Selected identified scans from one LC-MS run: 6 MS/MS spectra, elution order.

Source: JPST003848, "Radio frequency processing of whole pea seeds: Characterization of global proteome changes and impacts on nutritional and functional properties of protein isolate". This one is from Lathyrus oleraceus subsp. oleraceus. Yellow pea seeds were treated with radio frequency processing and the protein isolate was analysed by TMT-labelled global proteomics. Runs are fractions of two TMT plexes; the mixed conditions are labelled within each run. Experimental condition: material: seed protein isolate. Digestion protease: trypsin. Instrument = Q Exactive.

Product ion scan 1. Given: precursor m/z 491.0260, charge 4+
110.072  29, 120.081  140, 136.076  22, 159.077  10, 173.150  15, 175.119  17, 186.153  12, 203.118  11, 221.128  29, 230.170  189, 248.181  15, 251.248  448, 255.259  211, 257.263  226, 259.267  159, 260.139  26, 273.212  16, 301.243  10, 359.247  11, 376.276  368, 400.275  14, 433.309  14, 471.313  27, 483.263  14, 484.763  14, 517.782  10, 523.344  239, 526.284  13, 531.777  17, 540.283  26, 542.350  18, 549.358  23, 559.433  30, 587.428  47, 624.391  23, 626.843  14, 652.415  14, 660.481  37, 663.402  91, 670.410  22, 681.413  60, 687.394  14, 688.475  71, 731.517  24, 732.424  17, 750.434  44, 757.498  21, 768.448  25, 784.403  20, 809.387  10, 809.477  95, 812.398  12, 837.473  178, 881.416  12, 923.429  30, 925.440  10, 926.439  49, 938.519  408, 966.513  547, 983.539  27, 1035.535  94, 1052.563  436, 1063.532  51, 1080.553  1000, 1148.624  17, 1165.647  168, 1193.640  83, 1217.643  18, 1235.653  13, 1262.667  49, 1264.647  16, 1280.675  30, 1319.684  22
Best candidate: [+229.1629]-K[+229.1629]TC[+45.9877]ENLSGTFK[+229.1629] [0.90]
Assigned peaks:
120.081: imm(F)
159.077: internal-GT
230.170: tag ion
359.247: y1-NH3
376.276: y1
523.344: y2
531.777: b5-H2O 2+
559.433: a1
587.428: b1
624.391: y3
660.481: a2
663.402: y4-H2O
681.413: y4
688.475: b2
750.434: y5-H2O
768.448: y5
784.403: b10-H2O 2+
809.477: a3
837.473: b3
938.519: a4
966.513: b4
1052.563: a5
1063.532: b5-NH3
1080.553: b5
1165.647: a6
1193.640: b6
1262.667: b7-H2O
1280.675: b7
1319.684: b8-H2O

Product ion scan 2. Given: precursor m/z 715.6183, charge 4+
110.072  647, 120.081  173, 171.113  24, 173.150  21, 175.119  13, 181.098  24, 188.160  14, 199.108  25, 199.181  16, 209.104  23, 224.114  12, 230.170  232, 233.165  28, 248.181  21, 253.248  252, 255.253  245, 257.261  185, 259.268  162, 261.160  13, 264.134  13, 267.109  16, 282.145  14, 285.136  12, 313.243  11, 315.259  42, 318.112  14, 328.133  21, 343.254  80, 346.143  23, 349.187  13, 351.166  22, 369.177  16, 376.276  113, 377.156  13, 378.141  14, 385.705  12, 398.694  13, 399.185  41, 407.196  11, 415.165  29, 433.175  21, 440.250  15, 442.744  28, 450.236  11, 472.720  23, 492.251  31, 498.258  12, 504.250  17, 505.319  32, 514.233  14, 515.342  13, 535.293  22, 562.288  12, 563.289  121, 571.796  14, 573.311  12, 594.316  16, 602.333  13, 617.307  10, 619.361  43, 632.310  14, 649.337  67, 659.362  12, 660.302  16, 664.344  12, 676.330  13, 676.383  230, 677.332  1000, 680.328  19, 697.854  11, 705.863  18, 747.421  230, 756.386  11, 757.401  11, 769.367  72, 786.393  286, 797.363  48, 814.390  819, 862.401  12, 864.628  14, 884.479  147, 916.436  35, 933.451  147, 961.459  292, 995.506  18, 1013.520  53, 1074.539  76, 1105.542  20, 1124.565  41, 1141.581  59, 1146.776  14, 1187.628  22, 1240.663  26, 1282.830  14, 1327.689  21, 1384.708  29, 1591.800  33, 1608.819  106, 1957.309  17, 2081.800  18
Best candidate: [+229.1629]-IC[+45.9877]ANHFIIPTM[+15.9949]SVQEHAGNEK[+229.1629] [0.90]
Assigned peaks:
110.072: imm(H)
120.081: imm(F)
171.113: internal-PT-CO
181.098: internal-PT-H2O
199.108: internal-PT
209.104: internal-HA
230.170: tag ion
233.165: internal-FI-CO
261.160: internal-FI
267.109: internal-EH
285.136: internal-HF
315.259: a1
328.133: internal-PTM[+15.9949]-H2O
343.254: b1
346.143: internal-PTM[+15.9949]
376.276: y1
398.694: b5-H2O 2+
399.185: b5-NH3 2+
433.175: internal-PTM[+15.9949]S
442.744: y6 2+
472.720: b6-NH3 2+
492.251: b2
498.258: y7-H2O 2+
505.319: y2
535.293: a3
562.288: y8-H2O 2+
563.289: b3
594.316: b8 2+
602.333: y3-NH3
619.361: y3
649.337: a4
659.362: y4-NH3
660.302: b4-NH3
664.344: y10 2+
676.383: y4
677.332: b4
747.421: y5
786.393: a5
797.363: b5-NH3
814.390: b5
884.479: y6
961.459: b6
995.506: y7-H2O
1013.520: y7
1074.539: b7
1141.581: y8
1187.628: b8
1327.689: y10
1608.819: y13-CH4SO

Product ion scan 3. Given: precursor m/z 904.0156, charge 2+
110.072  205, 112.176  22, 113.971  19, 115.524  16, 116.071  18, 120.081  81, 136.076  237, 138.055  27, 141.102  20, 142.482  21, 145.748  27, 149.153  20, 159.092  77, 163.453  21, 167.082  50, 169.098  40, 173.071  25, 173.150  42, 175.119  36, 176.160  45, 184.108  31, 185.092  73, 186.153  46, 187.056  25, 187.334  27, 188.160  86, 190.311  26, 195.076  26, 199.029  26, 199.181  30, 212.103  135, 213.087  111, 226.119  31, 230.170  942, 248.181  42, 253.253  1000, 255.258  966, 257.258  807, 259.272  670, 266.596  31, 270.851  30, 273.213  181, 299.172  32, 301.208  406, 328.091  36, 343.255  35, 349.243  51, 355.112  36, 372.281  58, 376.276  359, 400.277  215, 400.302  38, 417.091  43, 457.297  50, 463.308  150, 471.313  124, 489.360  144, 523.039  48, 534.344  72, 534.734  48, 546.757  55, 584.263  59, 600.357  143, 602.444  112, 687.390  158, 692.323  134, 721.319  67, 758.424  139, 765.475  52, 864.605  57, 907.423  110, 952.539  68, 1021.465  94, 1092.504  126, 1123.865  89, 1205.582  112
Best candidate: [+229.1629]-AVAESAC[+45.9877]NALLLK[+229.1629] [0.90]
Assigned peaks:
230.170: tag ion
273.213: a1
299.172: internal-NAL
301.208: b1
372.281: a2
376.276: y1
400.277: b2
471.313: b3
489.360: y2
600.357: b4
602.444: y3
687.390: b5
758.424: b6
907.423: b7
1021.465: b8
1092.504: b9
1205.582: b10

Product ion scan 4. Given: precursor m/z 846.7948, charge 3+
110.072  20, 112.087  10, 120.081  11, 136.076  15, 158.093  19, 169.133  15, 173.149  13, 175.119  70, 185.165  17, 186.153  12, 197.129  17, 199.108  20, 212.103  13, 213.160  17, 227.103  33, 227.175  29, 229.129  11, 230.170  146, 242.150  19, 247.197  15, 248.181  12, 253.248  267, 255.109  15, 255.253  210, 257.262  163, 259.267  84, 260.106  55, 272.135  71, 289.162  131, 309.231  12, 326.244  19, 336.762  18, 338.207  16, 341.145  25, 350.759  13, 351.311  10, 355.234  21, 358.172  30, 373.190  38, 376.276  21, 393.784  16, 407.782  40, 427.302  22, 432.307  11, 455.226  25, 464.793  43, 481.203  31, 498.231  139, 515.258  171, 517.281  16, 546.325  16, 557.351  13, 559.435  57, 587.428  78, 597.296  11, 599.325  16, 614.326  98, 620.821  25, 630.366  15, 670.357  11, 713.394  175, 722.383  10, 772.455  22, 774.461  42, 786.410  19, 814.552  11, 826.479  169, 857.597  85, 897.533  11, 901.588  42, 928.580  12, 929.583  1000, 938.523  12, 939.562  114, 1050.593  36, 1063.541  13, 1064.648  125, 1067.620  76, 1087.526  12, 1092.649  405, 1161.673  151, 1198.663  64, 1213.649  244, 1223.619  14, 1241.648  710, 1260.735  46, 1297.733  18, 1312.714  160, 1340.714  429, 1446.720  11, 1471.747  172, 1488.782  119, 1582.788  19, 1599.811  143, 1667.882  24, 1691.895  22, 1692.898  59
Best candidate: [+229.1629]-K[+229.1629]INDYC[+45.9877]VMQLIVVPENR [0.90]
Assigned peaks:
112.087: imm(R-NH3)
136.076: imm(Y)
158.093: y1-NH3
169.133: internal-VP-CO
175.119: y1
185.165: internal-IV-CO
197.129: internal-VP
199.108: internal-PE-CO
213.160: internal-IV
227.103: internal-PE
227.175: internal-LI
230.170: tag ion
242.150: internal-QL
260.106: internal-MQ
272.135: y2-NH3
289.162: y2
326.244: internal-LIV
341.145: internal-PEN
350.759: b2 2+
355.234: internal-QLI
373.190: internal-MQL
407.782: b3 2+
498.231: y4-NH3
515.258: y4
559.435: a1
587.428: b1
597.296: y5-NH3
614.326: y5
713.394: y6
814.552: b3
826.479: y7
901.588: a4
929.583: b4
939.562: y8
1050.593: y9-NH3
1064.648: a5
1067.620: y9
1092.649: b5
1198.663: y10
1213.649: a6
1241.648: b6
1297.733: y11
1312.714: a7
1340.714: b7
1446.720: y12
1471.747: b8
1582.788: b9-NH3
1599.811: b9

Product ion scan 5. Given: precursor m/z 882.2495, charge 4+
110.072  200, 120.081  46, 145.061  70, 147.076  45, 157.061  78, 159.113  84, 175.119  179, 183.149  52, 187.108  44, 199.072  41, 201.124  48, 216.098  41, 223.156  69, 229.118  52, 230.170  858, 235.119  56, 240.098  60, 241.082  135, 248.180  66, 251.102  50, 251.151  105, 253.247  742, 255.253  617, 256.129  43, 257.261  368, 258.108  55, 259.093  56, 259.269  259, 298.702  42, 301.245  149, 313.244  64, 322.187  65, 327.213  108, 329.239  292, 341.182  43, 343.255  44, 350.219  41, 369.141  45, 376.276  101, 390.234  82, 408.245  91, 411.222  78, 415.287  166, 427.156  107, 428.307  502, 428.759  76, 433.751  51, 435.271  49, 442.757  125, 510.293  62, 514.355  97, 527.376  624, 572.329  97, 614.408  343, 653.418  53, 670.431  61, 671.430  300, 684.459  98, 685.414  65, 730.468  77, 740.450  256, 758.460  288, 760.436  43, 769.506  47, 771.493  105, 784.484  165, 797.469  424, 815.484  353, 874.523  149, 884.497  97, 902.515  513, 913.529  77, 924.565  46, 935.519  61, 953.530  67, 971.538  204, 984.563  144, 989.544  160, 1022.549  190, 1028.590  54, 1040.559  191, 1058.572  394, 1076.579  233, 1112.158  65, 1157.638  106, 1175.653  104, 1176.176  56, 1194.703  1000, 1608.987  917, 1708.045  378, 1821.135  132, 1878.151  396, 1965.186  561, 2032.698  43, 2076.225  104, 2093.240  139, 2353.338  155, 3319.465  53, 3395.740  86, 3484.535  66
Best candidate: [TMT6plex]-VVVSGSGSSSVEEQSGLVGK[TMT6plex]PLAEVIHLFR [0.99]
Assigned peaks:
110.072: imm(H)
120.081: imm(F)
145.061: internal-SG
159.113: internal-VS-CO
175.119: y1
187.108: internal-VS
201.124: internal-VE-CO
216.098: internal-QS
223.156: internal-IH-CO
229.118: internal-VE
230.170: tag ion
240.098: internal-EQ-H2O
241.082: internal-EE-H2O
251.151: internal-IH
258.108: internal-EQ
259.093: internal-EE
301.245: a1
322.187: y2
329.239: b1
350.219: internal-VIH
411.222: internal-PLAE
415.287: internal-GK[TMT6plex]
428.307: b2
435.271: y3
510.293: internal-PLAEV
514.355: internal-VGK[TMT6plex]
527.376: b3
572.329: y4
614.408: b4
653.418: b5-H2O
671.430: b5
685.414: y5
730.468: a6
740.450: b6-H2O
758.460: b6
784.484: y6
797.469: b7-H2O
815.484: b7
874.523: a8
884.497: b8-H2O
902.515: b8
913.529: y7
984.563: y8
989.544: b9
1058.572: b10-H2O
1076.579: b10
1157.638: b11-H2O
1175.653: b11
1176.176: y19 2+
1194.703: y10
1608.987: y12
1708.045: y13
1821.135: y14
1878.151: y15
1965.186: y16
2076.225: y17-NH3
2093.240: y17

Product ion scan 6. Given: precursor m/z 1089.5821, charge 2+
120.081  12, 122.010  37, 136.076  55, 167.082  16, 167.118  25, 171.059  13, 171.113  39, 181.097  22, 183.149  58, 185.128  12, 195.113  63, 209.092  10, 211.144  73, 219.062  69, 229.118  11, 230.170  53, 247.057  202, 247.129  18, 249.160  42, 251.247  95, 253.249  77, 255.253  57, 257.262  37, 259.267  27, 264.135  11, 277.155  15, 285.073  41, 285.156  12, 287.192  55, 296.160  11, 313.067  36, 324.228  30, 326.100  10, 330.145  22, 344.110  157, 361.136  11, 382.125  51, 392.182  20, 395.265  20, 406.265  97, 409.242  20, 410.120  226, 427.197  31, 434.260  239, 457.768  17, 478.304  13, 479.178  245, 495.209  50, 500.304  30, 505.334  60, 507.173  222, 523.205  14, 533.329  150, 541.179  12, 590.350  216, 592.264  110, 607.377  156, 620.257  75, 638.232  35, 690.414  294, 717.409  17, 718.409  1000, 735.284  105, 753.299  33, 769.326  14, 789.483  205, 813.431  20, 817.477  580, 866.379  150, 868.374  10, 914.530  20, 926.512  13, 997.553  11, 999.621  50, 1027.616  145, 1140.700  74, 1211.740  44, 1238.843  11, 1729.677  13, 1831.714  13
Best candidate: [+229.1629]-GFVGQVPLLATPPC[+45.9877]YIDI [0.90]
Assigned peaks:
120.081: imm(F)
136.076: imm(Y)
167.118: internal-PP-CO
183.149: internal-PL-CO
185.128: internal-LA
195.113: internal-PP
211.144: internal-PL
219.062: internal-PC[+45.9877]-CO
229.118: y2-H2O
230.170: tag ion
247.057: internal-PC[+45.9877]
247.129: y2
249.160: internal-YI-CO
277.155: internal-YI
285.073: internal-C[+45.9877]Y-CO
285.156: internal-VGQ
287.192: b1
296.160: internal-TPP
313.067: internal-C[+45.9877]Y
324.228: internal-PLL
344.110: internal-PPC[+45.9877]
392.182: internal-YID
395.265: internal-PLLA
406.265: a2
410.120: internal-PC[+45.9877]Y
434.260: b2
505.334: a3
507.173: internal-PPC[+45.9877]Y
523.205: internal-PC[+45.9877]YI
533.329: b3
541.179: internal-C[+45.9877]YID
590.350: b4
620.257: internal-PPC[+45.9877]YI
638.232: internal-PC[+45.9877]YID
690.414: a5
718.409: b5
735.284: internal-PPC[+45.9877]YID
769.326: y6
789.483: a6
817.477: b6
866.379: y7
914.530: b7
999.621: a8
1027.616: b8
1140.700: b9
1211.740: b10